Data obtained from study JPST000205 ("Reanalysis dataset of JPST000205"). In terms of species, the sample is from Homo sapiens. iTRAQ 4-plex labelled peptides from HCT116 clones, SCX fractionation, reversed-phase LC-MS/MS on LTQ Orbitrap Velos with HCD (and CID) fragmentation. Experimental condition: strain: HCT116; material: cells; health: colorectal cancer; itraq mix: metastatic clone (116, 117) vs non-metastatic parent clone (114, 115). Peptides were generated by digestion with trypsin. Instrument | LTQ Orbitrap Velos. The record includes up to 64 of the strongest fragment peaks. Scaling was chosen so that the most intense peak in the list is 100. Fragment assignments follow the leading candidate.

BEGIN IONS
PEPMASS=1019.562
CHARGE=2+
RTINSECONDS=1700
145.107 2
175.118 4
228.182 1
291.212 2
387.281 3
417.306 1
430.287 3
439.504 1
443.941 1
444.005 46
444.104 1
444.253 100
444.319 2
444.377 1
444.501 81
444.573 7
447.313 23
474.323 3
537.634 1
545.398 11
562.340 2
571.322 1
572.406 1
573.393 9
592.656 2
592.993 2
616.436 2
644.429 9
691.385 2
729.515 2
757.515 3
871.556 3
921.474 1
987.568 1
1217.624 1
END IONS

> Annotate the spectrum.
  145.11 intact tag
  175.12 y1
  417.31 b1
  430.29 y2-17
  447.31 y2
  474.32 b2
  545.40 a3
  562.34 y3
  573.39 b3
  616.44 a4
  644.43 b4
  691.39 y4
  729.52 a5
  757.52 b5
  871.56 b6
  921.47 y6
  987.57 prec-64^2
  1217.62 y9-64

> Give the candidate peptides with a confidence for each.
[iTRAQ4plex]-K[iTRAQ4plex]GVAINM[Oxidation]VTEEDK[iTRAQ4plex]R - near certain, 99%